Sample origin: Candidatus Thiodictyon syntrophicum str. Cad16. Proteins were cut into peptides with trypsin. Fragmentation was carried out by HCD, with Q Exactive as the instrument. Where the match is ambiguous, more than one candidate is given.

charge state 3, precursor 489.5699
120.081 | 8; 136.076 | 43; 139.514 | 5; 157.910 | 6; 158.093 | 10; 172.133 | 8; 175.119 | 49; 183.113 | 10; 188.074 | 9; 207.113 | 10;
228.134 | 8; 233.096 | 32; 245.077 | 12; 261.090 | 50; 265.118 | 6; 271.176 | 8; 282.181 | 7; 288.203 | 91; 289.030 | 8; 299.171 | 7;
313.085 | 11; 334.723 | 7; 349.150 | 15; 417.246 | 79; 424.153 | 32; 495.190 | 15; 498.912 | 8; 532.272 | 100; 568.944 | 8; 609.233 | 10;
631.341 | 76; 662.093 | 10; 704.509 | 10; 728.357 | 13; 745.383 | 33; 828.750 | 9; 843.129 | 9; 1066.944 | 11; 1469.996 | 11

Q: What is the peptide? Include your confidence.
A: MEYANLNVDEIR
Confidence in the match: secure

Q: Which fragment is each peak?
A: {"136.076": "Imm-Y", "158.093": "y1-NH3", "175.119": "y1", "228.134": "int(NL)", "233.096": "a2", "245.077": "int(DE)", "261.090": "b2", "271.176": "y2-NH3", "288.203": "y2", "299.171": "int(ANL)", "349.150": "int(YAN)", "417.246": "y3", "424.153": "b3", "495.190": "b4", "532.272": "y4", "609.233": "b5", "631.341": "y5", "728.357": "y6-NH3", "745.383": "y6"}

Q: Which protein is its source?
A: H-NS histone family protein (THSYN_07595, A0A2K8U5J4), residues 1 to 12.

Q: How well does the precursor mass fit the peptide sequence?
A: A theoretical m/z of 489.5697 puts the error at +0.5 ppm.

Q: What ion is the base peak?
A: The peak at m/z 532.272 belongs to y4, i.e. the last 4 residues (DEIR), charge 1+.